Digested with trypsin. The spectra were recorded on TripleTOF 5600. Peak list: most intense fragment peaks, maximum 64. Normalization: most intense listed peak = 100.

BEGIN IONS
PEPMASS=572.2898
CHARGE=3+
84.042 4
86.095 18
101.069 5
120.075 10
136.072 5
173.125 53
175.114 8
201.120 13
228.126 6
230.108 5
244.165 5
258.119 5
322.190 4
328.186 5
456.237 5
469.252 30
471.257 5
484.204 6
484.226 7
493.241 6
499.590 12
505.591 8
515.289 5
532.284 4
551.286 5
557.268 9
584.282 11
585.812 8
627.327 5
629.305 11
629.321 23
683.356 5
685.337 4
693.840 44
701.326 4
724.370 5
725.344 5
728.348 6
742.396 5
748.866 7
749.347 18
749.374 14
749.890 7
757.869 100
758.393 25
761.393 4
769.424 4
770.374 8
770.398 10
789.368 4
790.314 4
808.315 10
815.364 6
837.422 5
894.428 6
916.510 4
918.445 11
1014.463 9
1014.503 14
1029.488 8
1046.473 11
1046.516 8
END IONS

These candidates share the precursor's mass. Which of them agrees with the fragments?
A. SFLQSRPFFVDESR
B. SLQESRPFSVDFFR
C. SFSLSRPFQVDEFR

The peptide is SLQESRPFSVDFFR (B).

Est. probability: 99%
Fragment matches: 86.095: L/I immonium | 101.069: Q immonium | 201.120: b2+ | 322.190: y2+ | 469.252: y3+ | 584.282: y4+ | 585.812: y9++ | 629.321: y10++ | 683.356: y5+ | 685.337: y11-NH3++ | 693.840: y11++ | 748.866: y12-H2O++ | 749.347: y12-NH3++ | 757.869: y12++ | 770.374: y6+ | 1014.503: y8+